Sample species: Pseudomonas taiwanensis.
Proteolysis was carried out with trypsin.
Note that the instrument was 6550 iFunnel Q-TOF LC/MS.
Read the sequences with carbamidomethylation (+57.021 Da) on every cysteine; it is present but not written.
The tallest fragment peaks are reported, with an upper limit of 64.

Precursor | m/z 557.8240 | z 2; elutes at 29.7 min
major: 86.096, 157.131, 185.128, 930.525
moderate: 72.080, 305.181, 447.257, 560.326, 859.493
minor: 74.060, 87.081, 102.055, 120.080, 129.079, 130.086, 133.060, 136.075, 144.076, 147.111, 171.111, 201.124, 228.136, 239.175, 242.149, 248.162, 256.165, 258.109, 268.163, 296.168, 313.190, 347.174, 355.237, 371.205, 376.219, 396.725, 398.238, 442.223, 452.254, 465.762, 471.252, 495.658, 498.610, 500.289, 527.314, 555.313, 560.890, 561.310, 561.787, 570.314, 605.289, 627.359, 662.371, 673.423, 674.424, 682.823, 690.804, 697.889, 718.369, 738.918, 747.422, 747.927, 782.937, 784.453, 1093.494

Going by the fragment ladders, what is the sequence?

Since the precursor at m/z 557.8240 has charge 2+, its neutral mass is 1113.633 Da.

y fragments, read from the C-terminus, starting with one water and one proton (19.018):
y1 147.111: +128.093 = K
y2 248.162: +101.051 = T
y3 305.181: +57.019 = G
y4 376.219: +71.038 = A
y5 447.257: +71.038 = A
y7 673.423: +226.166 = maybe L/I + L/I
y? 859.493: +186.070 = a gap that could be W, or A + D, or E + G
y? 930.525: +71.032 = A
How far from the last y ion to MH+? 184.12 = a gap that could be A + L/I

b series (read from the N-terminus; start 1.007, a proton):
b2 185.128: +184.121 = a gap that could be A + L/I
b3 256.165: +71.037 = A
b4 313.190: +57.025 = G
b5 442.223: +129.033 = E
b6 555.313: +113.090 = L/I

Between the cleavages of b 555.313 and y 447.257, by the precursor mass: 113.08 = L/I

Together the steps give {184.121}AGELLAAGTK, with each open stretch written as its mass. I and L are not distinguished.

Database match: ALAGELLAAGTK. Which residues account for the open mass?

AL accounts for the 184.121 gap (calc. 184.121).
Its calculated mass is 1113.639 Da, and the precursor gives 1113.633.

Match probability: 0.99
Fragment assignments:
| m/z | ion |
|---|---|
| 147.111 | y1 |
| 248.162 | y2 |
| 305.181 | y3 |
| 376.219 | y4 |
| 447.257 | y5 |
| 673.423 | y7 |
| 859.493 | y9 |
| 930.525 | y10 |
| 465.762 | y10^2+ |
| 185.128 | b2 |
| 256.165 | b3 |
| 313.190 | b4 |
| 442.223 | b5 |
| 555.313 | b6 |
| 130.086 | y1-NH3 |
| 784.453 | y8-H2O |
| 157.131 | a2 |
| 527.314 | a6 |
| 242.149 | internal LAG |
| 258.109 | internal AGE |
| 74.060 | imm T |
| 86.096 | imm L/I |
| 102.055 | imm E |